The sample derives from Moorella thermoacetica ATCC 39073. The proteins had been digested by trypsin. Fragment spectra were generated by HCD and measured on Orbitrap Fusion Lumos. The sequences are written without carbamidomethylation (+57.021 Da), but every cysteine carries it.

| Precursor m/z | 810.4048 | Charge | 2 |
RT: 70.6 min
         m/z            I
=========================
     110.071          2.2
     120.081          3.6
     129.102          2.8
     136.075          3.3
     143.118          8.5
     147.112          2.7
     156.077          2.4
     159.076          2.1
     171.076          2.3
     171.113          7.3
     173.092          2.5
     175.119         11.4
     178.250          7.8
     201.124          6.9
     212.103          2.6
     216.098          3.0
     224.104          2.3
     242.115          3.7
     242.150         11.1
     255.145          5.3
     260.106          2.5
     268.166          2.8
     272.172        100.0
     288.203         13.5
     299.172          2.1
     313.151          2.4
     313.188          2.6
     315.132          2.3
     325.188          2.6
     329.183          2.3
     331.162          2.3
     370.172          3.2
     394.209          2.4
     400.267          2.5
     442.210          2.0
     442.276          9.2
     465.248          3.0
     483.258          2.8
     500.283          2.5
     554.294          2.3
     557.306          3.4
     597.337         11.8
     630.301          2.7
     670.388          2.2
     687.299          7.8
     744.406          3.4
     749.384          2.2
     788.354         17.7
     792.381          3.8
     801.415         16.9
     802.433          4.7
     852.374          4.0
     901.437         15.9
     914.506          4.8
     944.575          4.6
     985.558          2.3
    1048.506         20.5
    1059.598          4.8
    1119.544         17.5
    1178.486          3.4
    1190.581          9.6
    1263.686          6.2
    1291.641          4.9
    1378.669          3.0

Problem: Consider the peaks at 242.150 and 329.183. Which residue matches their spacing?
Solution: Spacing 87.033 -> serine (S), residue mass 87.032.

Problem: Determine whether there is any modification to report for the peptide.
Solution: No, none.

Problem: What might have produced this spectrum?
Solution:
1. GLASTAAFITGNEDPR (very strong)

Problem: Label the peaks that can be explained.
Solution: Imm-F at 120.081 | a2 at 143.118 | int AS at 159.076 | b2 at 171.113 | int TA at 173.092 | y1 at 175.119 | b3 at 242.150 | y2-NH3 at 255.145 | y2 at 272.172 | b4 at 329.183 | int ASTA at 331.162 | y3-NH3 at 370.172 | b6-H2O at 483.258 | b7-H2O at 554.294 | y7 at 788.354 | y8 at 901.437 | y9 at 1048.506 | y10 at 1119.544 | y11 at 1190.581 | y12 at 1291.641 | y13 at 1378.669

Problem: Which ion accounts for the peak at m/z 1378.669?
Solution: m/z 1378.669 is labelled y13, which refers to the last 13 residues (STAAFITGNEDPR), charge 1+.

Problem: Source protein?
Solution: uroporphyrinogen-III C-methyltransferase (Moth_1248, Q2RJ27), residues 138 to 153; the same sequence is also encoded elsewhere (other genes: 1).

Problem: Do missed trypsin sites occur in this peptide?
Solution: No missed cleavages.

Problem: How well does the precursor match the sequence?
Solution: The calculated m/z equals 810.4048; accordingly, the error equals 0.0 ppm.